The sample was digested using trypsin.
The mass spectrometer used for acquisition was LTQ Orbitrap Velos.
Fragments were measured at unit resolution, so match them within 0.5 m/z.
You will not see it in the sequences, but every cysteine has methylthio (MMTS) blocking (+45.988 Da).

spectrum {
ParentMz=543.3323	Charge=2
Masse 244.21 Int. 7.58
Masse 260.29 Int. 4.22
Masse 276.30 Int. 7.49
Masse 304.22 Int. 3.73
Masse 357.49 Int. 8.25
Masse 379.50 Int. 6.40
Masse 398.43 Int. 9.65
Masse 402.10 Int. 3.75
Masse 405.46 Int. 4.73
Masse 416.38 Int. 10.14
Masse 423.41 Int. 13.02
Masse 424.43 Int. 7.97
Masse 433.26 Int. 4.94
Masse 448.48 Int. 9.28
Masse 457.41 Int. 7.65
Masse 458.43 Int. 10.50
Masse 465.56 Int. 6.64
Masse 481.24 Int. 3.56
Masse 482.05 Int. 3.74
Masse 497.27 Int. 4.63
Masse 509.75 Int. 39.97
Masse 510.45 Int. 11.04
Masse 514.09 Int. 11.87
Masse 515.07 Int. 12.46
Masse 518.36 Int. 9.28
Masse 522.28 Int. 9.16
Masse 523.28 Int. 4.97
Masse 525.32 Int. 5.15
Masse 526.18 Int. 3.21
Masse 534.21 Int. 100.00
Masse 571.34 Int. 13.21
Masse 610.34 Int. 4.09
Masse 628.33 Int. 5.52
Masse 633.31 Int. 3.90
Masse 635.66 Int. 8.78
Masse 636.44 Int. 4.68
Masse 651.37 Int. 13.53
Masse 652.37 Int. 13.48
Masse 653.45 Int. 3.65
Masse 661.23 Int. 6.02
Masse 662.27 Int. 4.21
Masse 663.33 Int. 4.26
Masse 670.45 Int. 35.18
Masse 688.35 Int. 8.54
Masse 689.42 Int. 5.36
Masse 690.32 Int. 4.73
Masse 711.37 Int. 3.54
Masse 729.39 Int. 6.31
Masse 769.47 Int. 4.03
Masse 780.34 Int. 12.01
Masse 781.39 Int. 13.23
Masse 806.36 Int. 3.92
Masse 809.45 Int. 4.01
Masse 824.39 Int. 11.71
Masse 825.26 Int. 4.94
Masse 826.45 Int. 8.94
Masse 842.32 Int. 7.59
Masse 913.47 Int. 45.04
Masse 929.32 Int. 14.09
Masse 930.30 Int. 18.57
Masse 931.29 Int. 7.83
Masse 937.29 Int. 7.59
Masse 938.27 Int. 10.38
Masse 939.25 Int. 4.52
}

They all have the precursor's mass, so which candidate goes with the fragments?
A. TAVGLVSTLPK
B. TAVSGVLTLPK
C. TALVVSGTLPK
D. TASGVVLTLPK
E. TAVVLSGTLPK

D, TASGVVLTLPK. Matched fragment ions of the b and y series: 10 for A, 13 for B, 11 for C, 16 for D and 11 for E.

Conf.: 99%
Explained peaks: 244.21 is y(2), 260.29 is b(3), 416.38 is b(5), 458.43 is y(4), 497.27 is b(6)-18, 515.07 is b(6), 534.21 is precursor-18^2+, 571.34 is y(5), 610.34 is b(7)-18, 628.33 is b(7), 670.45 is y(6), 711.37 is b(8)-18, 729.39 is b(8), 769.47 is y(7), 809.45 is y(8)-17, 824.39 is b(9)-18, 825.26 is b(9)-18 13C, 826.45 is y(8), 842.32 is b(9), 913.47 is y(9)